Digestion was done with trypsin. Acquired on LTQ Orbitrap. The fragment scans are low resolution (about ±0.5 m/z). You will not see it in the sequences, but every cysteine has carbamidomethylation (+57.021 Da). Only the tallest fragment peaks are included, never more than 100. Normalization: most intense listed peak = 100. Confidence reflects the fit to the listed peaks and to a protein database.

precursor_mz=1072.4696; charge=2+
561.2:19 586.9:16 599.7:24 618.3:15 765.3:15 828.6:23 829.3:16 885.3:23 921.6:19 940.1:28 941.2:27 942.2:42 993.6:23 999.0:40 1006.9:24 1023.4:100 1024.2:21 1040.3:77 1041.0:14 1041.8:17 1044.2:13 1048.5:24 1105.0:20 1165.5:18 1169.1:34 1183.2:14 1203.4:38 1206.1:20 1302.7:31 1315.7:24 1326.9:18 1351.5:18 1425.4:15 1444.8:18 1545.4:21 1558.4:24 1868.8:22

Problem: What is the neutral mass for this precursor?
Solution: Take the m/z, subtract 1.00728, multiply what remains by 2, and you get 2142.925 Da.

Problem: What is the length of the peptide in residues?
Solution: Number of residues: 18.

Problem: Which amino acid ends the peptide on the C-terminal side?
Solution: Residue: glutamate (E).

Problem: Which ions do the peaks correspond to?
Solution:
* 586.9 = y4
* 618.3 = y5-H3PO4
* 828.6 = b8
* 1023.4 = p-H3PO4²⁺
* 1040.3 = b10
* 1203.4 = y9
* 1315.7 = b12
* 1444.8 = y11

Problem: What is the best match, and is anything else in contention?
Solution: EIAEGVTQIVQM[Oxidation]LET[Phospho]EEE
Estimated probability: 0.99
Alternative assignments: none found

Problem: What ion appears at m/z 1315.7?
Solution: You are looking at b12 at m/z 1315.7, which corresponds to the first 12 residues (EIAEGVTQIVQM), charge 1+.